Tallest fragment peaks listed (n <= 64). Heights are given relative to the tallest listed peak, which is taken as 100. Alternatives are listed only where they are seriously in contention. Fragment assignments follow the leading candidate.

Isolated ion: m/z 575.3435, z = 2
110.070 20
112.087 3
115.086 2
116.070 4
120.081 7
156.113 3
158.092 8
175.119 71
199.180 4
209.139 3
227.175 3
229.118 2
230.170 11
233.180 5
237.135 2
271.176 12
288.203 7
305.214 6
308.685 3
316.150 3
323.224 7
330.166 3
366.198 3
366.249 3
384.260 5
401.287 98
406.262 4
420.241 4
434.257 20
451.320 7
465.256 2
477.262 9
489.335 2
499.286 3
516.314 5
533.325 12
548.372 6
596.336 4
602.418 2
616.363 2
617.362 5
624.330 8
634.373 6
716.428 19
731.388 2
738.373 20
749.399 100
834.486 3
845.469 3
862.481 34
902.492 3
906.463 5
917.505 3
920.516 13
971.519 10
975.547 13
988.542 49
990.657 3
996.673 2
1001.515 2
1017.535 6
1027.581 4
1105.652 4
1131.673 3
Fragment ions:
175.12 y1 +R
288.20 y2 +L
401.29 y3 +L
516.31 y4 +D
617.36 y5 +T
716.43 y6 +V
434.26 b1 +(tmtpro)-E
533.33 b2 +V
634.37 b3 +T
749.40 b4 +D
862.48 b5 +L
158.09 y1-NH3
271.18 y2-NH3
384.26 y3-NH3
499.29 y4-NH3
616.36 b3-H2O
731.39 b4-H2O
406.26 a1
834.49 a5
199.18 LL-CO internal
227.18 LL internal
229.12 DL internal
316.15 VTD internal
330.17 TDL internal
112.09 immonium R-NH3
305.21 intact tag
Best candidate: (tmtpro)-EVTDLLR
Confidence: highly likely
Formula: C44[13C]7H89N11[15N]2O16
Calculated mass: 1148.6726 Da
Intensity explained: 63%
Bonds covered: 6 of 6
Measured neutral mass: 1148.672 Da

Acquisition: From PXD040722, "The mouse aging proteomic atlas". Species: Mus musculus. Conditions of this sample: strain: C57BL/6J; genotype: wild type; mixed in run: ages 6, 15, 24 and 30 months. Digestion enzyme: trypsin. These spectra were measured on Orbitrap Fusion Lumos.